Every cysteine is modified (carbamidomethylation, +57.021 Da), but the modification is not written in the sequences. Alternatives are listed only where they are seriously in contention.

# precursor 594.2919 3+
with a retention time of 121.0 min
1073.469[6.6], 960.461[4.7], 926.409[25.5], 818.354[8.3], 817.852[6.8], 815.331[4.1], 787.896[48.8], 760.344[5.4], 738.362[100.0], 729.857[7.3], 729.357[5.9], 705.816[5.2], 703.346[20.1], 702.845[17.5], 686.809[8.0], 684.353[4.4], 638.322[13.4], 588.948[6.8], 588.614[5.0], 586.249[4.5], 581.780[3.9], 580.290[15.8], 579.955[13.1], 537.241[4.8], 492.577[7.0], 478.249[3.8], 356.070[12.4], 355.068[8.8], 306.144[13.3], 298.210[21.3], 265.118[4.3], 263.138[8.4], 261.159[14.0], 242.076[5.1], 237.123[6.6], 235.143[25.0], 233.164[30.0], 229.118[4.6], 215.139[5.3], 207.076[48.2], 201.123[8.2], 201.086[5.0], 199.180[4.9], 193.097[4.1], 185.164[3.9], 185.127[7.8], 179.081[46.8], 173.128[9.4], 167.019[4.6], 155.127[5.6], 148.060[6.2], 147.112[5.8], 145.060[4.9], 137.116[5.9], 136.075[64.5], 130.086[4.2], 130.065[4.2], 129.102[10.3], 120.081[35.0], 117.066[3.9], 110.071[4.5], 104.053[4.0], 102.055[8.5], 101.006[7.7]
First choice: [Carbamyl]-YVAEIEKEKEENEK
Confidence: probable, 90%
Precursor error: +0.7 ppm
Bond coverage: 6 of 13
Peak labels: 738.362 y12²⁺ | 136.075 imm. Y | 787.896 y13²⁺ | 207.076 b1 | 179.081 a1 | 703.346 y11²⁺ isotope | 702.845 y11²⁺ | 638.322 y10²⁺ | 306.144 b2 | 129.102 y1-H2O | 102.055 imm. E | 729.857 y12-H2O²⁺ isotope | 492.577 y12³⁺ | 588.948 parent-NH3³⁺ isotope | 729.357 y12-H2O²⁺ | 147.112 y1 | 201.086 internal AE | 588.614 parent-NH3³⁺ | 130.086 y1-NH3 | 581.780 y9²⁺

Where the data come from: The sample analysed here came from Homo sapiens. Sample conditions: material: cells; strain: 143B.TK- and its rho0 derivative (mixed); method: SILAC labelling, Q Exactive; silac mix: rho0 cells versus parental 143B.TK- cells; fraction: pH 4. Cleaved with trypsin. Fragmentation: HCD.